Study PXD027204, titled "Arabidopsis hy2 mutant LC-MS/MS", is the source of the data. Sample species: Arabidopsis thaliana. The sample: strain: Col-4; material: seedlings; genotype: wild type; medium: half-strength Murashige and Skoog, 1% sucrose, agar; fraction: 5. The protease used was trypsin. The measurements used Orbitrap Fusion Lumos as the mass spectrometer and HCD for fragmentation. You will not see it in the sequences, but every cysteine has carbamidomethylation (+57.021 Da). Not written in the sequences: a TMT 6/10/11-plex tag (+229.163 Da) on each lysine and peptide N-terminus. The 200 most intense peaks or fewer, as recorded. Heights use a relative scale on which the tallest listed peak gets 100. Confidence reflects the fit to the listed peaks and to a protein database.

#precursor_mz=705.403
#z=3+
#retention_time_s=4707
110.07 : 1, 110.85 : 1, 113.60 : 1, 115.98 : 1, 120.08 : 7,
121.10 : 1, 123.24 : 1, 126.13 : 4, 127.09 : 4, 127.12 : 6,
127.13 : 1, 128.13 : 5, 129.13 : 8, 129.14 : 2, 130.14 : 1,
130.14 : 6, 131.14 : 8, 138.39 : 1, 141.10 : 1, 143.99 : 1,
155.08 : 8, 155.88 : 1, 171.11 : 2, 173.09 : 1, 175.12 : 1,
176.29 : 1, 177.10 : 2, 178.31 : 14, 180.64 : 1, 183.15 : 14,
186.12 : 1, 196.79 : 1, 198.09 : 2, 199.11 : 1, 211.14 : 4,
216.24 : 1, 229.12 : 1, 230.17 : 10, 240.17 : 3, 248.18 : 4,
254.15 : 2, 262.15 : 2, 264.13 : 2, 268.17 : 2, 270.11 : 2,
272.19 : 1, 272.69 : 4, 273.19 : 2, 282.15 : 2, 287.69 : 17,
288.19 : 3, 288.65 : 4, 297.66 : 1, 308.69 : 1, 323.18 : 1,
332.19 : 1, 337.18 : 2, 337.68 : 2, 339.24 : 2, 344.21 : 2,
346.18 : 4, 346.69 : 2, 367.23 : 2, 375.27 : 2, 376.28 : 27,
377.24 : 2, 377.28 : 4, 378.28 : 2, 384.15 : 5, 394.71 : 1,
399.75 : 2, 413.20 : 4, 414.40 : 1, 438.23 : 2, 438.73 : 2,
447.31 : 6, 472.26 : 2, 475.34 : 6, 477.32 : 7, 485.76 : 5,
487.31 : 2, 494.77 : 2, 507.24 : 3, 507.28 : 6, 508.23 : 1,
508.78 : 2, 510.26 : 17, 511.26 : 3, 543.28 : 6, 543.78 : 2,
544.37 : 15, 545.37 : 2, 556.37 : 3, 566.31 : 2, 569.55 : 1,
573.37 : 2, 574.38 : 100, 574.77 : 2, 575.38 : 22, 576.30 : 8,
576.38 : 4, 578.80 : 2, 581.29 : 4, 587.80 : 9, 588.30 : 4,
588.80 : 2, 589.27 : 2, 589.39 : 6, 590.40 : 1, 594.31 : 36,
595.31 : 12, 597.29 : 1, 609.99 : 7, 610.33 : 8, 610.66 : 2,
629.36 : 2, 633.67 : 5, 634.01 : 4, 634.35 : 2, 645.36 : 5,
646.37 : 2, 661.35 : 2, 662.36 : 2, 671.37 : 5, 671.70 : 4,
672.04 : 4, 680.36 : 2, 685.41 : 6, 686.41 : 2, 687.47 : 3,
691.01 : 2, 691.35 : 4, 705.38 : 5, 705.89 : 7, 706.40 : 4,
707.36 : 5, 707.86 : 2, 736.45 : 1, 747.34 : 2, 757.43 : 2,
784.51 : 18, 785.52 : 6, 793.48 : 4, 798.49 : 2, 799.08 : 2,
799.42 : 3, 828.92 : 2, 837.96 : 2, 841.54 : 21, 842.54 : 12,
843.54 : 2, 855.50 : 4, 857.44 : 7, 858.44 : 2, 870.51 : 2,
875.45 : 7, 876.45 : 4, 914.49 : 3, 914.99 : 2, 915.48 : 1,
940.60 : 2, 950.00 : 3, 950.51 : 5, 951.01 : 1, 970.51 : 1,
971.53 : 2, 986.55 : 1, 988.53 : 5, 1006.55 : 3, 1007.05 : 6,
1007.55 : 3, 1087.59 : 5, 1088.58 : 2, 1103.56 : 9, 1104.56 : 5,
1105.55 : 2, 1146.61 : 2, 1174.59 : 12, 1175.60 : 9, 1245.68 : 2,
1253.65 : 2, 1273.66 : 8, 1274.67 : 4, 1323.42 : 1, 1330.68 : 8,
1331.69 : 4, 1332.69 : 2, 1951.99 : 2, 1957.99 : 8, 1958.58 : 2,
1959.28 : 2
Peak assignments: 376.28 (y1 +K) | 477.32 (y2 +T) | 574.38 (y3 +P) | 287.69 (y3^2) | 687.47 (y4 +I) | 784.51 (y5 +P) | 841.54 (y6 +G) | 940.60 (y7 +V) | 344.21 (b1 +N) | 507.28 (b2 +Y) | 594.31 (b3 +S) | 875.45 (b6 +PPS) | 988.53 (b7 +I) | 1103.56 (b8 +D) | 1174.59 (b9 +A) | 1273.66 (b10 +V) | 1330.68 (b11 +G) | 556.37 (y3-H2O) | 576.30 (b3-H2O) | 857.44 (b6-H2O) | 970.51 (b7-H2O) | 566.31 (a3) | 127.09 (internal-GP-CO) | 155.08 (internal-GP) | 171.11 (internal-AV) | 183.15 (internal-PI-CO) | 199.11 (internal-PT) | 211.14 (internal-PI) | 229.12 (internal-ID) | 254.15 (internal-VGP) | 264.13 (internal-SPP-H2O) | 268.17 (internal-GPI) | 282.15 (internal-SPP) | 367.23 (internal-VGPI) | 413.20 (internal-PSID) | 510.26 (internal-PPSID) | 581.29 (internal-PPSIDA) | 230.17 (cleaved tag) | 126.13 (reporter ion) | 127.12 (reporter ion) | 127.13 (reporter ion) | 128.13 (reporter ion) | 129.13 (reporter ion) | 129.14 (reporter ion) | 130.14 (reporter ion) | 130.14 (reporter ion) | 131.14 (reporter ion) | 288.19 (y3^2 iso1) | 377.28 (y1 iso1) | 378.28 (y1 iso2) | 511.26 (internal-PPSID iso1) | 575.38 (y3 iso1) | 576.38 (y3 iso2) | 595.31 (b3 iso1) | 785.52 (y5 iso1) | 842.54 (y6 iso1) | 843.54 (y6 iso2) | 858.44 (b6-H2O iso1) | 876.45 (b6 iso1) | 1104.56 (b8 iso1) | 1175.60 (b9 iso1) | 1274.67 (b10 iso1) | 1331.69 (b11 iso1) | 1332.69 (b11 iso2)
Suggested sequence: NYSPPSIDAVGPIPTK
Estimated confidence: high, 99%
PTMs: only the fixed ones; Formula: C91[13C]8H158N20[15N]2O28; Backbone bonds with an ion: 13 of 15; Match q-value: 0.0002; Order not shown by the fragments: P4-S6